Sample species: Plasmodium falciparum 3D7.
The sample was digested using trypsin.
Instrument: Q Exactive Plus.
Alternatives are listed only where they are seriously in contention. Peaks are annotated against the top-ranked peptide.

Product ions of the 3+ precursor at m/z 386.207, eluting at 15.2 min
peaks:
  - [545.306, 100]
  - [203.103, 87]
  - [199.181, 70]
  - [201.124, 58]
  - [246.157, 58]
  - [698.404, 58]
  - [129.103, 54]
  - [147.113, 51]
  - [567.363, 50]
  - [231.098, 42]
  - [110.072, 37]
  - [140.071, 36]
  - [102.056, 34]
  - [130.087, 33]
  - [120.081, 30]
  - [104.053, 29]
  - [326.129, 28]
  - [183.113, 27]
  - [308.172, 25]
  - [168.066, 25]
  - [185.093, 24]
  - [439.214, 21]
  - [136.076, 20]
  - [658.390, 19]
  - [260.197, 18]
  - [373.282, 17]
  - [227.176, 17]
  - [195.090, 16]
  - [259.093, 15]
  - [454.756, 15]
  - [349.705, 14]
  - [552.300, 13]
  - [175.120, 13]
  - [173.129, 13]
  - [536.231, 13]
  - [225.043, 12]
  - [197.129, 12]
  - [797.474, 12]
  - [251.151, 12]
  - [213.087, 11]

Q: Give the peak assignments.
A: y(1) 147.113, y(2) 260.197, y(3) 373.282, y(5) 567.363, y(6) 698.404, y(6)++ 349.705, y(7) 797.474, b(2) 231.098, y(1)-H2O 129.103, y(1)-NH3 130.087, y(8)-H2O++ 454.756, b(2)-H2O 213.087, a(2) 203.103, GHI internal 308.172, MGH internal 326.129, MGHI internal 439.214, imm(E) 102.056, imm(M) 104.053, imm(H) 110.072

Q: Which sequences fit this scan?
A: TEEVMGHILK (confidence 99%)

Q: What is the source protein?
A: V-type proton ATPase subunit (PF3D7_1464700, Q8IKJ0), residues 214 to 223.

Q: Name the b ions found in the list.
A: b2.